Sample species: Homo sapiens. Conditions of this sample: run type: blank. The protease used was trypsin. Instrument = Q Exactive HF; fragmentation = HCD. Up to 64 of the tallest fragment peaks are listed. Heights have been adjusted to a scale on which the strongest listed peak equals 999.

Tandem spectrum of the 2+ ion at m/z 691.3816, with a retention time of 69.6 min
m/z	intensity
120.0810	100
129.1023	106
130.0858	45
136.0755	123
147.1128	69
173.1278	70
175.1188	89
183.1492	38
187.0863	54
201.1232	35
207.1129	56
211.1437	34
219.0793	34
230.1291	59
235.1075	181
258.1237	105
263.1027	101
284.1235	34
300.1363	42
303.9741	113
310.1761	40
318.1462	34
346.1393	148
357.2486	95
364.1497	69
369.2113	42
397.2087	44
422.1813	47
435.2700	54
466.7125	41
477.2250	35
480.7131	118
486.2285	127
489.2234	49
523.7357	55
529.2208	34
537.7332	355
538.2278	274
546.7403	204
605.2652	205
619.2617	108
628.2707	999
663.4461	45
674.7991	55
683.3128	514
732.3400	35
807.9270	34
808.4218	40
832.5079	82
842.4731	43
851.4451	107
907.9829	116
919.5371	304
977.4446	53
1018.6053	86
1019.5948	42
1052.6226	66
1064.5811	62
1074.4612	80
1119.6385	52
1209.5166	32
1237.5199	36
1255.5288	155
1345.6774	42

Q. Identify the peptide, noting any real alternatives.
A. DFTVSGNLLFIR (99%)

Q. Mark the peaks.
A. 175.1188 = y1, 435.2700 = y3, 832.5079 = y7, 919.5371 = y8, 1018.6053 = y9, 263.1027 = b2, 364.1497 = b3, 346.1393 = b3-H2O, 235.1075 = a2, 120.0810 = F immonium